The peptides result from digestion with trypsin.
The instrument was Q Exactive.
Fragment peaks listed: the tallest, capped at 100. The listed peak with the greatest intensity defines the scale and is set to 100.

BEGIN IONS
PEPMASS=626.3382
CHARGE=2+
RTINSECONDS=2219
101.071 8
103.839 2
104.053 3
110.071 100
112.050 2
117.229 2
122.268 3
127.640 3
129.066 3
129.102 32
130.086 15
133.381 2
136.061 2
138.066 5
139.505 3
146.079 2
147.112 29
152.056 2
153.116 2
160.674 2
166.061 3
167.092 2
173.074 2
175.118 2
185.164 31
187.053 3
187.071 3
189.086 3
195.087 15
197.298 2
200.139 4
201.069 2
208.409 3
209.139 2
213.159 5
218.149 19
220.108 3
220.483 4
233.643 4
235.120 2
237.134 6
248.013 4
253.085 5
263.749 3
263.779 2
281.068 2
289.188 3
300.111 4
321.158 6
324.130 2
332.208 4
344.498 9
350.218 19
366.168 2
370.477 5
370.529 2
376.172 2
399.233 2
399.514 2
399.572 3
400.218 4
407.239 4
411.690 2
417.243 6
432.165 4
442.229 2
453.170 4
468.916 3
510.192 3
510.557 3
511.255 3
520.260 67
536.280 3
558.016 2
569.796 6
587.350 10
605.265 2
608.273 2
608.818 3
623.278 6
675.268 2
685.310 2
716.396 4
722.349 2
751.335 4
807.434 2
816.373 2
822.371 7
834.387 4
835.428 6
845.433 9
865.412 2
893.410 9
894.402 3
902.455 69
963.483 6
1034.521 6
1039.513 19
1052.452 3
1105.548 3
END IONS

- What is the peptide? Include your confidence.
  LVHGEEGLQAAK
Probability correct: 99%

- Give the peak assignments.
  101.071 = imm. Q, 110.071 = imm. H, 129.102 = y1-H2O, 130.086 = y1-NH3, 147.112 = y1, 167.092 = internal HG-CO, 185.164 = a2, 187.071 = internal GE, 195.087 = internal HG, 200.139 = y2-H2O, 209.139 = internal VH-CO, 213.159 = b2, 218.149 = y2, 237.134 = internal VH, 289.188 = y3, 324.130 = internal HGE, 332.208 = b3-H2O, 350.218 = b3, 399.233 = y4-H2O, 400.218 = y4-NH3, 407.239 = b4, 417.243 = y4, 453.170 = internal HGEE, 511.255 = y10-H2O²⁺, 520.260 = y10²⁺, 536.280 = b5, 569.796 = y11²⁺, 587.350 = y6, 716.396 = y7, 722.349 = b7, 807.434 = a8, 835.428 = b8, 845.433 = y8, 902.455 = y9, 963.483 = b9, 1034.521 = b10, 1039.513 = y10, 1105.548 = b11

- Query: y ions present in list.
  y1, y2, y3, y4, y6, y7, y8, y9, y10 and y11.

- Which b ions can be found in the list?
  b2, b3, b4, b5, b7, b8, b9, b10 and b11.